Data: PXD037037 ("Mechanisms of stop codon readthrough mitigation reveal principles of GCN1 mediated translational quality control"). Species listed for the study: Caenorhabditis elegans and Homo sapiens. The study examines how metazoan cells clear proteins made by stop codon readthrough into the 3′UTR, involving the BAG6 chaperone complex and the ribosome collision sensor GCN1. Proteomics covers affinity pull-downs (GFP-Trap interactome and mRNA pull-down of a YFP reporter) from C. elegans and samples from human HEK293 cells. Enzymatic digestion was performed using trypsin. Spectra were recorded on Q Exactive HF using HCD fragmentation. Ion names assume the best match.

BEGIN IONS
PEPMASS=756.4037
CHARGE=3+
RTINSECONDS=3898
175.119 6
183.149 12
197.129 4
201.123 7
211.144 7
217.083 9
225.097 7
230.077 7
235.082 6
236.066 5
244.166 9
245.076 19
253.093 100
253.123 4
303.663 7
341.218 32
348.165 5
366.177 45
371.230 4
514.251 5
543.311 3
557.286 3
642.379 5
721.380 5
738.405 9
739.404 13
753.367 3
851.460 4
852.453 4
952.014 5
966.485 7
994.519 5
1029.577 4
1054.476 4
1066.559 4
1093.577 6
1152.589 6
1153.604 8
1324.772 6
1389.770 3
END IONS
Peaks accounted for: 183.149 -> int IP-CO; 197.129 -> int PV; 211.144 -> int IP; 217.083 -> int TD; 225.097 -> a2+; 235.082 -> b2-H2O+; 244.166 -> y2+; 253.093 -> b2+; 341.218 -> y3+; 348.165 -> b3-H2O+; 366.177 -> b3+; 514.251 -> int PITDS; 738.405 -> y6+; 994.519 -> y8+; 1029.577 -> y9-CH4SO+; 1093.577 -> y9+; 1324.772 -> y12-CH4SO+
Best match: DHIPITDSPVVVQQHM[Oxidation]LPPK [good]
Modified residues: oxidation on M16 | Elemental formula: C101H163N27O30S | Matched intensity: 66% | Bonds covered: 7 of 19 | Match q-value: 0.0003 | Protein match: Nuclear pore complex protein Nup155 (NUP155, O75694) | Residues: 479-498 | Protein's organism: Homo sapiens | Observed mass: 2266.189 Da | Residues whose order the peaks leave open: D1-H2, P4-V11, H15-L17, P19-K20